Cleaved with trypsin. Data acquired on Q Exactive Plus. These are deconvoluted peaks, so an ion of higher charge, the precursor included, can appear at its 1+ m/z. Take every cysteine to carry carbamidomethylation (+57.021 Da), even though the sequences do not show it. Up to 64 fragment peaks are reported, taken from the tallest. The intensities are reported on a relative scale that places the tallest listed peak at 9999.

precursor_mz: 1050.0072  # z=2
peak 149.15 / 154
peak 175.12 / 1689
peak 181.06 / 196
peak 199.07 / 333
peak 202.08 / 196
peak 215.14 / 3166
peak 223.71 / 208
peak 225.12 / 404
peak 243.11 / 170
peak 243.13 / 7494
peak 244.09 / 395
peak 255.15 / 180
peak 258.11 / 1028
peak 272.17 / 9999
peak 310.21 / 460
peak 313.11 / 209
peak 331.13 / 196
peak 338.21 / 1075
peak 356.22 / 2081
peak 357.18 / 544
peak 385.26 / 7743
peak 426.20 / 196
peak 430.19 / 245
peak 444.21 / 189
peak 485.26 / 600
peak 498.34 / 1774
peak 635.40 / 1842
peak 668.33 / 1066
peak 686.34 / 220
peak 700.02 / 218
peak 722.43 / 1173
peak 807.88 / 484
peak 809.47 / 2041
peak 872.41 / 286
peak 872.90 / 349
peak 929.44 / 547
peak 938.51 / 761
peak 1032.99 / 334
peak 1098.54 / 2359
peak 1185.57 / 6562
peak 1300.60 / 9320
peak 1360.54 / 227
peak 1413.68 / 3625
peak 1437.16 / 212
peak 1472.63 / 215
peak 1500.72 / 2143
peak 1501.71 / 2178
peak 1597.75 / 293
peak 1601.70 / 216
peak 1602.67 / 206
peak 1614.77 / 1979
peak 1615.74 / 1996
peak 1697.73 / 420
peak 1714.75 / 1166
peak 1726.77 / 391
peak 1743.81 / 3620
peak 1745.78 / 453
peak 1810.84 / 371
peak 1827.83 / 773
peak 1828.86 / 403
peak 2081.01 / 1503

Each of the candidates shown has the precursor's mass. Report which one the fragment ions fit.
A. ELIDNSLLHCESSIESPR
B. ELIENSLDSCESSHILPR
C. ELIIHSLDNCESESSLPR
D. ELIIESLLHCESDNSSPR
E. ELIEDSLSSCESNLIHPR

Chosen: B (ELIENSLDSCESSHILPR).

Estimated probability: 0.99
What each peak is:
175.12 y1
202.08 internal-NS
215.14 a2
225.12 b2-18
243.13 b2
244.09 internal-EN
255.15 y2-17
272.17 y2
313.11 internal-ENS-18
331.13 internal-ENS
338.21 b3-18
356.22 b3
357.18 internal-IEN
385.26 y3
430.19 internal-NSLD
444.21 internal-IENS
485.26 b4
498.34 y4
635.40 y5
668.33 b6-18
686.34 b6
722.43 y6
807.88 y14(2+)
809.47 y7
872.41 y15(2+)
938.51 y8
1098.54 y9
1185.57 y10
1300.60 y11
1360.54 b12-17
1413.68 y12
1500.72 y13
1597.75 y14-17
1601.70 b14
1614.77 y14
1697.73 b15-17
1714.75 b15
1726.77 y15-17
1743.81 y15
1810.84 b16-17
1827.83 b16